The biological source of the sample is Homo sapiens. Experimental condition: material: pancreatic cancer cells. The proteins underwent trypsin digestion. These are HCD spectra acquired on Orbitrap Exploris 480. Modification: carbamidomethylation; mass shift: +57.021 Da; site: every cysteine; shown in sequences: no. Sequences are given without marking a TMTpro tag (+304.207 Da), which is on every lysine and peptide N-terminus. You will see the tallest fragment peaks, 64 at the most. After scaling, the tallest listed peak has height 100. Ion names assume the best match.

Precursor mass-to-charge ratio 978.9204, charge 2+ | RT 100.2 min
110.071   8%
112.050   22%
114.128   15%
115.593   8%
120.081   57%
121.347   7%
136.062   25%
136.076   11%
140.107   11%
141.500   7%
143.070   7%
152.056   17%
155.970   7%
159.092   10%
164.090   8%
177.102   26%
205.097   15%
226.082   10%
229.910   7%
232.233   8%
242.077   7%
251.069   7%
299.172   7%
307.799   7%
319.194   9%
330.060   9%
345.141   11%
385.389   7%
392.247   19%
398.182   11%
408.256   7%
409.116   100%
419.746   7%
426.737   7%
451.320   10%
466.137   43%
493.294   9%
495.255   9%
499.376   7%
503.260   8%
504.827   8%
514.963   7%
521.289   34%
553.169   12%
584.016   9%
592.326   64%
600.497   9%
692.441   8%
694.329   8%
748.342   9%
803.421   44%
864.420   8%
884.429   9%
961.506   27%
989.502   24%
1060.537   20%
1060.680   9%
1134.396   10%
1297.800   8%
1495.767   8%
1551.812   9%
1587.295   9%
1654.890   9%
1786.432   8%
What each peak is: {"y2": 409.116, "y3": 466.137, "y4": 553.169, "b1": 392.247, "b2": 521.289, "b3": 592.326, "b5": 803.421, "b6": 989.502, "b7": 1060.537, "a2": 493.294, "a6": 961.506, "int(GF-CO)": 177.102, "int(GF)": 205.097, "int(TQD)": 345.141, "int(PNW)": 398.182, "imm(F)": 120.081, "imm(Y)": 136.076, "imm(W)": 159.092}
Peptide: SEAPNWATQDSGFY[Phospho], 0.99
PTMs: phosphorylation on Y14; Calculated monoisotopic mass: 1955.8263 Da; Precursor mass error: -0.0 ppm; Matched intensity: 56%; Cleavages seen: 9 of 13; Source protein: Eukaryotic translation initiation factor 3 subunit E (EIF3E, P60228); Species: Homo sapiens; Residues whose order the peaks leave open: P4-N5, T8-D10, F13-Y14